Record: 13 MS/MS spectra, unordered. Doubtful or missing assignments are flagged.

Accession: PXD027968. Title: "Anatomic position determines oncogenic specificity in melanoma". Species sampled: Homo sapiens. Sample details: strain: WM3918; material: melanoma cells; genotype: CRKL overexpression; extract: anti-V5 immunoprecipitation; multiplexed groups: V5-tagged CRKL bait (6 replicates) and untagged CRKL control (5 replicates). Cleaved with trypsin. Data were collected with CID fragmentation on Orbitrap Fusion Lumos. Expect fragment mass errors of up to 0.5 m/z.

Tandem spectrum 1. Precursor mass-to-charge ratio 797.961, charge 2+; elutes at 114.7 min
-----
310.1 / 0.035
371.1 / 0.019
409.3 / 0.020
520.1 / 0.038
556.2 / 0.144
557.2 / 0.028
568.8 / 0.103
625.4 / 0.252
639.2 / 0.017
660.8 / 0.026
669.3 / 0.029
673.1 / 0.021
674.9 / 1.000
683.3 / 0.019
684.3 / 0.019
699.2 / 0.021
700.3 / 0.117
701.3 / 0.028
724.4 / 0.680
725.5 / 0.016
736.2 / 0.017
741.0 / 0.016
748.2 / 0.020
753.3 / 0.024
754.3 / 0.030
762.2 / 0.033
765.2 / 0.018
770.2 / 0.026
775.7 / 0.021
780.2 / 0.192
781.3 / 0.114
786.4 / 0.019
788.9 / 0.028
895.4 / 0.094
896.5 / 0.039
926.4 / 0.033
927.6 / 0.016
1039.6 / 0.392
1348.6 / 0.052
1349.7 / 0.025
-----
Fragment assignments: 556.2 is y5, 557.2 is y5 M+1, 669.3 is y6, 700.3 is b4, 701.3 is b4 M+1, 788.9 is prec-H2O++, 895.4 is y8, 896.5 is y8 M+1, 926.4 is b6, 927.6 is b6 M+1, 1039.6 is b7, 1348.6 is b10, 1349.7 is b10 M+1
What it could be:
#1 (+229.16)-IEEVPELPLVVE (90%)
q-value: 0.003
Protein: Large ribosomal subunit protein uL4 (RPL4, P36578)
Order not fixed by the main ion series: I1-V4, P5-E6, P8-V10, V11-E12

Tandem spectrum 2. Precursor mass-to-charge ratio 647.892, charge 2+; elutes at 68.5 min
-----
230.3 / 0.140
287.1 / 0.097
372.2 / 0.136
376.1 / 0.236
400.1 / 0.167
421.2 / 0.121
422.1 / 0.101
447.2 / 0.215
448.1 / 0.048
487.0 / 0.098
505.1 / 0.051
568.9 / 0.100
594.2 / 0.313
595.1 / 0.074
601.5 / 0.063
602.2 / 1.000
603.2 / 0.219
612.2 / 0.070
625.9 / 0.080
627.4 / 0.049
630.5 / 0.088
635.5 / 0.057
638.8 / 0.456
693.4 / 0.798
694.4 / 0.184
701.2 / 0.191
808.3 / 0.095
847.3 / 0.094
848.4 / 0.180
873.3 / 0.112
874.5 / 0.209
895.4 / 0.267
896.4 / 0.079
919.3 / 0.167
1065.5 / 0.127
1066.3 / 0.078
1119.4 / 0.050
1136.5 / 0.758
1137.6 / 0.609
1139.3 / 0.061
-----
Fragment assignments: 287.1 is b1, 372.2 is a2, 376.1 is y1, 400.1 is b2, 447.2 is y2, 594.2 is y3, 595.1 is y3 M+1, 602.2 is b4, 603.2 is b4 M+1, 638.8 is prec-H2O++, 693.4 is y4, 694.4 is y4 M+1, 701.2 is b5, 808.3 is y5, 848.4 is b6, 895.4 is y6, 896.4 is y6 M+1, 919.3 is b7
What it could be:
#1 (+229.16)-GISDVFAK(+229.16) (99%)
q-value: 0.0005
Protein: Nucleolin (NCL, P19338)
Order not fixed by the main ion series: none

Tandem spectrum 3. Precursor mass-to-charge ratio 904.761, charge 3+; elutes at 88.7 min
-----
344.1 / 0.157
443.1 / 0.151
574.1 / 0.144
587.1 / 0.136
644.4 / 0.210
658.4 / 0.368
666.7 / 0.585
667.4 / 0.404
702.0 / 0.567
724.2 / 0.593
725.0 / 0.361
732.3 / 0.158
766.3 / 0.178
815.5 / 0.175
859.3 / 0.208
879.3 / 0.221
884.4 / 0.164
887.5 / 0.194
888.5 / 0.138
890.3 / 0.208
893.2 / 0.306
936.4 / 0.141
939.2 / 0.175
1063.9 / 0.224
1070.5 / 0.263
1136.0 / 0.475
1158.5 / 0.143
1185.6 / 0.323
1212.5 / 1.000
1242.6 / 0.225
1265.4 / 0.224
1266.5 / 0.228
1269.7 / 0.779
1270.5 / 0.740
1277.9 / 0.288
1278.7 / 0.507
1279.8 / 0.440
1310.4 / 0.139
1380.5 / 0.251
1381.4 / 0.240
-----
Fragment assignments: 344.1 is b1, 443.1 is b2, 574.1 is b3, 587.1 is y5, 658.4 is y6, 724.2 is y14++, 732.3 is b5, 766.3 is b12++, 815.5 is b13++, 859.3 is b14++, 879.3 is b6, 887.5 is b15++, 936.4 is b7, 939.2 is y9, 1063.9 is b19++, 1212.5 is b22++, 1265.4 is b10, 1269.7 is b23++, 1310.4 is y13
What it could be:
#1 (+229.16)-NVMSAFGLTDDQVSGPPSAPAEDR plus a sodium ion in place of a proton (+21.982 Da), site not determined (40%)
#2 something else (60%)

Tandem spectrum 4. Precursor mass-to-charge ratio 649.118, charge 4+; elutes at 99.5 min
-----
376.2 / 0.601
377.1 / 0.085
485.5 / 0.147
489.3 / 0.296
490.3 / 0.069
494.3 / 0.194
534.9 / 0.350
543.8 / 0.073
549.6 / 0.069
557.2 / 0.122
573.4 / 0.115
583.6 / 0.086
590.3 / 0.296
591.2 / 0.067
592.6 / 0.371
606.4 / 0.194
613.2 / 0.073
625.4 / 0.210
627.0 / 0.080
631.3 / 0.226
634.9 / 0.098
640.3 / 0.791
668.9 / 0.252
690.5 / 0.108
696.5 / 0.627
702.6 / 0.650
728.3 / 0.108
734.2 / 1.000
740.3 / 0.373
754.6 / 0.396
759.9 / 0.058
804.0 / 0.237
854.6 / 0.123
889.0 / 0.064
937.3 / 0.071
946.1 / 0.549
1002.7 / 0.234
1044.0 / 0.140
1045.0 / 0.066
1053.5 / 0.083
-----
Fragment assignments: 376.2 is y1, 377.1 is y1 M+1, 489.3 is y2, 490.3 is y2 M+1, 494.3 is b7++, 543.8 is b8++, 557.2 is b3, 590.3 is y3, 591.2 is y3 M+1, 592.6 is b9-H2O++, 631.3 is y9-H2O++, 640.3 is y9++, 696.5 is y10++, 754.6 is y11++, 804.0 is y12++, 854.6 is y13++, 946.1 is b15++, 1002.7 is b16++, 1044.0 is b17-H2O++, 1053.5 is b17++
What it could be:
#1 (+229.16)-TILSNQTVDIPENVDITLK(+229.16) with a sodium ion in place of a proton (+21.982 Da) (unlocalised) (90%)
Protein: Large ribosomal subunit protein uL6 (RPL9, P32969)

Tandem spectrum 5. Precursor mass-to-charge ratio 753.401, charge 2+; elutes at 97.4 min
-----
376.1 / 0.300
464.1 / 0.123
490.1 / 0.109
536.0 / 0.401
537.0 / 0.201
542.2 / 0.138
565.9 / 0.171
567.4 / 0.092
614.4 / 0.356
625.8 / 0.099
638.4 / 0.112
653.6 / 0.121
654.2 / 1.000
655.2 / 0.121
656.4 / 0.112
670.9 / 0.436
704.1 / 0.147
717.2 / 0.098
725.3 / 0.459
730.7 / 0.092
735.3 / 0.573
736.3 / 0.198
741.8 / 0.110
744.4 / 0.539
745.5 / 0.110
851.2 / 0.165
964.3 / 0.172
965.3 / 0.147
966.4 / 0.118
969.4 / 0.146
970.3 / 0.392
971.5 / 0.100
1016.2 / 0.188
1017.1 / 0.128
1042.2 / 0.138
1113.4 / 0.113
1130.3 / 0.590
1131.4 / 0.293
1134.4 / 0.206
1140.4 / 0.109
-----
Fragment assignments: 376.1 is y3, 464.1 is b2, 490.1 is y4, 717.2 is y7, 744.4 is prec-H2O++, 1016.2 is b8, 1017.1 is b8 M+1, 1042.2 is y10, 1113.4 is y11, 1130.3 is b9, 1131.4 is b9 M+1
What it could be:
#1 (+229.16)-YAPNNGGLNPLF (75%)
#2 something else (25%)

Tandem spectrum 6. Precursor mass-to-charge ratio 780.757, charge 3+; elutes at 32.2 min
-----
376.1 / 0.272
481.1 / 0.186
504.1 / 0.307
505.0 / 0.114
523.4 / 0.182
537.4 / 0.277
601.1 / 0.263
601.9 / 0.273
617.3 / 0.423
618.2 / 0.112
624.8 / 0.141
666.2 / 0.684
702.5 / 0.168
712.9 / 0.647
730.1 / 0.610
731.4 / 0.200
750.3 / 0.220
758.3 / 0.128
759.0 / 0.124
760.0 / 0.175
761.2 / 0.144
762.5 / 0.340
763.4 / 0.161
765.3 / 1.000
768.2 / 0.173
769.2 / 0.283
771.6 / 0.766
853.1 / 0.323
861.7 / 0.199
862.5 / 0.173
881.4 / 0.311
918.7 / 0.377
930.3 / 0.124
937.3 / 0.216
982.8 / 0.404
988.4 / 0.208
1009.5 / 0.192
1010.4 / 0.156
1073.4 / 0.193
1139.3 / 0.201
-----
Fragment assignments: 376.1 is y1, 481.1 is b2, 504.1 is y2, 505.0 is y2 M+1, 537.4 is b8++, 601.1 is b9++, 617.3 is y3, 618.2 is y3 M+1, 624.8 is y8-H2O++, 666.2 is b10++, 702.5 is y9++, 730.1 is b11++, 750.3 is a5, 861.7 is b13++, 881.4 is y5, 918.7 is b14++, 930.3 is y14++, 982.8 is b15++, 1009.5 is y6, 1010.4 is y6 M+1, 1073.4 is b8
What it could be:
#1 (+229.16)-HNPTVTGHQEQTYLQK(+229.16) selected as M+1 (98%)
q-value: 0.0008
Protein: La-related protein 4 (LARP4, Q71RC2)
Order not fixed by the main ion series: H1-N2, P3-G7, T12-Y13

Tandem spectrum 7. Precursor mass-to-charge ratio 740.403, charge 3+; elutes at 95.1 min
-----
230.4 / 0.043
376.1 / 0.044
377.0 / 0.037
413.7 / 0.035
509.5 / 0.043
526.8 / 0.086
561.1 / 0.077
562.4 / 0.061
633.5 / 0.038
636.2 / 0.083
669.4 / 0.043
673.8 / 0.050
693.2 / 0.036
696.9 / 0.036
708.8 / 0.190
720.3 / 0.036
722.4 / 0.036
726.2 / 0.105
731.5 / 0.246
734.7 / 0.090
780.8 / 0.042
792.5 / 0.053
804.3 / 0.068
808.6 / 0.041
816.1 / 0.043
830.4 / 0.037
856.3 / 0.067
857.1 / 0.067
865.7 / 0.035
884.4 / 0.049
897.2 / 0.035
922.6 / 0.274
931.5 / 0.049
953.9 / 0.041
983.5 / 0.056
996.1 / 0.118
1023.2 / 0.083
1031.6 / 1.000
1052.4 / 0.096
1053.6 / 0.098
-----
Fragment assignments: 376.1 is y1, 526.8 is y8++, 561.1 is y3, 562.4 is y9++, 636.2 is b3, 708.8 is b10++, 720.3 is b4-NH3, 792.5 is y13++, 804.3 is y6, 884.4 is b5, 922.6 is b15++, 983.5 is b6, 1052.4 is y8
What it could be:
#1 (+229.16)-FMQTFVLAPEGSVANK(+229.16) plus a sodium ion in place of a proton (+21.982 Da), site not determined (90%)
Protein: Ras GTPase-activating protein-binding protein 1 (G3BP1, Q13283)

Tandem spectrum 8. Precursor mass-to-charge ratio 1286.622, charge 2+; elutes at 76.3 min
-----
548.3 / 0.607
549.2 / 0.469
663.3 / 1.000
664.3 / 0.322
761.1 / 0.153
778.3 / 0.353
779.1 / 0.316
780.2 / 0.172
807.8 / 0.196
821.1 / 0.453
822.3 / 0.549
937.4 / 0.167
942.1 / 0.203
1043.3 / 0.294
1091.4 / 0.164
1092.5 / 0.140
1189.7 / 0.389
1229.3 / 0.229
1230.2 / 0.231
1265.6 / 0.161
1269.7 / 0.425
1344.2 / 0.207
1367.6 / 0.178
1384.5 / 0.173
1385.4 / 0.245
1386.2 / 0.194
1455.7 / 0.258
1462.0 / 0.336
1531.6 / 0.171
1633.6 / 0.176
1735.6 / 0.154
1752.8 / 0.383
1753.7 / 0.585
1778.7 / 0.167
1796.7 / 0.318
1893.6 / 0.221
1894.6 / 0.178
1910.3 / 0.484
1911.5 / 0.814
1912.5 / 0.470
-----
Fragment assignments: 548.3 is y3, 663.3 is y4, 664.3 is y4 M+1, 778.3 is y5, 821.1 is b5, 1091.4 is b8, 1092.5 is b8 M+1, 1367.6 is y10-NH3, 1384.5 is y10
What it could be:
#1 (+229.16)-QYANDNGVD(-18.01)GVWTYDDATK(+229.16) (40%)
#2 something else (60%)

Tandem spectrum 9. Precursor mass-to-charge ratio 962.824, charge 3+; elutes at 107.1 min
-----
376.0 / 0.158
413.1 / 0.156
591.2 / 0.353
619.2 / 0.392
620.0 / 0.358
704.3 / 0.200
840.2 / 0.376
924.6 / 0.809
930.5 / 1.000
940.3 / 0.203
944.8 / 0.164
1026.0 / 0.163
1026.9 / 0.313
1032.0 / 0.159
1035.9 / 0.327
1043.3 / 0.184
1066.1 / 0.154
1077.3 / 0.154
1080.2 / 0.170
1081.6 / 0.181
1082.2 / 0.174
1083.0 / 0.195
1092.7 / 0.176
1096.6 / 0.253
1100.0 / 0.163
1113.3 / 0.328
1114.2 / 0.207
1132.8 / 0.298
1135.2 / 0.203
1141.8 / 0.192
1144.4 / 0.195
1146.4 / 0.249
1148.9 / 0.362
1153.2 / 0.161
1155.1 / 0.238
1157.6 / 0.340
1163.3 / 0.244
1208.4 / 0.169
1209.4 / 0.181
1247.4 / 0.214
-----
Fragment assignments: 591.2 is y4, 704.3 is y5, 840.2 is y14++, 930.5 is prec-H3PO4+++, 1035.9 is b16++, 1043.3 is b17-H3PO4++, 1083.0 is b17-H2O++, 1100.0 is b18-H3PO4++, 1148.9 is b18++, 1208.4 is b8, 1247.4 is b21-H2O++
What it could be:
#1 (+229.16)-DYEIESQNPLAS(+79.97)PTNTLLGSAK(+229.16) (50%)
#2 (+229.16)-DYEIESQNPLASPTNT(+79.97)LLGSAK(+229.16) (5%)
#3 something else (45%)
These differ only in where the modification sits.

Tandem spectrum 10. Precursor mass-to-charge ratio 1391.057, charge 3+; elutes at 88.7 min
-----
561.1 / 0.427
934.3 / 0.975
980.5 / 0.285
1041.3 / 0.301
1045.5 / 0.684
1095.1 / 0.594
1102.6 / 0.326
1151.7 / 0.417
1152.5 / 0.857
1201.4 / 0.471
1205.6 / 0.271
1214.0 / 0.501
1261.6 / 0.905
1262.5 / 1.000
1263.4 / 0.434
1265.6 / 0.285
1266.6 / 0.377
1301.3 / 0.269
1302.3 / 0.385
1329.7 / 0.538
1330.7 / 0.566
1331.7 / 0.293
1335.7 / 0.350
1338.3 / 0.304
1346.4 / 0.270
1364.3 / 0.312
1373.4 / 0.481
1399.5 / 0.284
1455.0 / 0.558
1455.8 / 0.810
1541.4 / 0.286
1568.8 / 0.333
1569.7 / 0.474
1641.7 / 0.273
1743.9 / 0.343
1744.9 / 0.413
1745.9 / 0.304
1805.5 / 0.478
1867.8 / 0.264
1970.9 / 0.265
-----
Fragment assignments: 561.1 is y3, 934.3 is y15++, 980.5 is b13++, 1041.3 is y17++, 1095.1 is b15++, 1102.6 is b5, 1151.7 is b16++, 1201.4 is b6, 1205.6 is y8, 1214.0 is y20++, 1262.5 is y9, 1263.4 is y9 M+1, 1265.6 is b18++, 1301.3 is b19++, 1329.7 is b7 or b20++, 1399.5 is y10, 1455.0 is b22++, 1569.7 is y12, 1743.9 is b11, 1744.9 is b11 M+1, 1805.5 is b28++, 1867.8 is y15
What it could be:
#1 (+229.16)-K(+229.16)EEQEVQATLESEEVDLNAGLHGN(+0.98)WTLENAK(+229.16) selected as M+1 (65%)
#2 (+229.16)-K(+229.16)EEQEVQATLESEEVDLNAGLHGNWTLEN(+0.98)AK(+229.16) selected as M+1 (20%)
#3 (+229.16)-K(+229.16)EEQEVQATLESEEVDLN(+0.98)AGLHGNWTLENAK(+229.16) selected as M+1 (5%)
#4 something else (10%)
Protein: ATP-dependent RNA helicase A (DHX9, Q08211)

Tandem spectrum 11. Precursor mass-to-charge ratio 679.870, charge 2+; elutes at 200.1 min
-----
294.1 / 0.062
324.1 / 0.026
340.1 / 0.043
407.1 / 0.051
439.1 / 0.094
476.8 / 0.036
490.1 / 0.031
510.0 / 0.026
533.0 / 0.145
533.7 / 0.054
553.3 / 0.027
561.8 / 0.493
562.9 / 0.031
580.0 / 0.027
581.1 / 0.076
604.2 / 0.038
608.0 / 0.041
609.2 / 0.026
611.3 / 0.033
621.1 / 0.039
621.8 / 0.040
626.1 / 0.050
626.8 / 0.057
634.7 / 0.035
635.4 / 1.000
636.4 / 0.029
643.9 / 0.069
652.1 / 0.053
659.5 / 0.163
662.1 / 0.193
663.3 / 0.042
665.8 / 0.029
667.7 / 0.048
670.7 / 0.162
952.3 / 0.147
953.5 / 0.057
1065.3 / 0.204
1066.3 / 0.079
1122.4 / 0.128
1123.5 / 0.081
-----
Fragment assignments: 294.1 is y3, 407.1 is y4, 490.1 is b2, 604.2 is b3, 611.3 is y6, 663.3 is a4, 670.7 is prec-H2O++, 952.3 is b7, 953.5 is b7 M+1, 1065.3 is b8, 1066.3 is b8 M+1, 1122.4 is b9, 1123.5 is b9 M+1
What it could be:
#1 (+229.16)-FLNSGGFIGFA (99%)
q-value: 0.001
Protein: Multifunctional procollagen lysine hydroxylase and glycosyltransferase LH3 (PLOD3, O60568)
Order not fixed by the main ion series: F1-L2, S4-G5, G6-F7, F10-A11

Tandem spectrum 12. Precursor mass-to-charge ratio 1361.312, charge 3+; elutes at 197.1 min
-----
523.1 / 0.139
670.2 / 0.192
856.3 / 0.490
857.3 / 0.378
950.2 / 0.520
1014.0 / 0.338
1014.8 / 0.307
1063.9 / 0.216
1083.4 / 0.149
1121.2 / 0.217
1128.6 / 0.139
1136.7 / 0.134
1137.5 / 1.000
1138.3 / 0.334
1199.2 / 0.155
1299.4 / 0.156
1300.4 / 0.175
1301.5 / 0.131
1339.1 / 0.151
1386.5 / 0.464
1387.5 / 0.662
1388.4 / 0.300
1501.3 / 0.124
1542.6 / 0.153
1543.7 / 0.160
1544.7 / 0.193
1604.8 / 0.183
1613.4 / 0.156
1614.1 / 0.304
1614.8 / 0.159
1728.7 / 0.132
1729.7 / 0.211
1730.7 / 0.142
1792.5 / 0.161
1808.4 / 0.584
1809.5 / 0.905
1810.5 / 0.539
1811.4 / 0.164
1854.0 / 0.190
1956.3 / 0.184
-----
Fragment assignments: 523.1 is y2, 670.2 is y3, 856.3 is y5, 950.2 is y16++, 1014.0 is y17++, 1063.9 is y18++, 1083.4 is y7, 1137.5 is y19++, 1299.4 is y9, 1339.1 is b24-H2O++, 1386.5 is y10, 1542.6 is y12, 1543.7 is y12 M+1, 1613.4 is b29++, 1728.7 is y14, 1808.4 is b15
What it could be:
#1 (+229.16)-TDADSESDNSDNNTIFVQGLGEGVSTDQVGEFFK(+229.16) selected as M+1 (85%)
#2 something else (15%)
Protein: TATA-binding protein-associated factor 2N (TAF15, Q92804)
Order not fixed by the main ion series: T1-I15, G19-L20, G21-E22, G23-V24, T26-D27, Q28-V29, G30-E31, F33-K34

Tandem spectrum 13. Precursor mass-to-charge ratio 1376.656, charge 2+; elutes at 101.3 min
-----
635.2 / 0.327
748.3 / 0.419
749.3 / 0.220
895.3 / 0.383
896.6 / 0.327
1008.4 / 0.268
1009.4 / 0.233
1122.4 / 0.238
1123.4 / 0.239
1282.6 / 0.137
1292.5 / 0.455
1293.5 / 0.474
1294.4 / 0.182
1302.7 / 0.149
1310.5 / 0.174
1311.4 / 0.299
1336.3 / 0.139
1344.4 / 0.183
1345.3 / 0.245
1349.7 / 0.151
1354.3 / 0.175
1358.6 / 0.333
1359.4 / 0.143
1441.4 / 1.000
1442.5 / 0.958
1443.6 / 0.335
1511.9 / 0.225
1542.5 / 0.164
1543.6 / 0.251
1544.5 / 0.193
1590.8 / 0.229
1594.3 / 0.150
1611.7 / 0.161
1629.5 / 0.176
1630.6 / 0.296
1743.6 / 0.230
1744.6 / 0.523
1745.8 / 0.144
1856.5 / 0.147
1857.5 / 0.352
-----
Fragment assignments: 635.2 is b3, 748.3 is b4, 749.3 is b4 M+1, 895.3 is b5, 1008.4 is b6, 1122.4 is b7, 1123.4 is y24++, 1282.6 is a9, 1292.5 is b9-H2O, 1293.5 is b9-NH3, 1294.4 is b9-NH3 M+1, 1310.5 is b9, 1344.4 is y16, 1441.4 is y17, 1442.5 is y17 M+1, 1542.5 is y18, 1629.5 is y19, 1743.6 is y20, 1856.5 is y21
What it could be:
#1 (+229.16)-YIELFLNSTPGGGSGMGGSGMGGYGR selected as M+1 (85%)
#2 something else (15%)
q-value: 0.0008
Protein: Heterogeneous nuclear ribonucleoprotein H3 (HNRNPH3, P31942)
Order not fixed by the main ion series: Y1-I2, G11-R26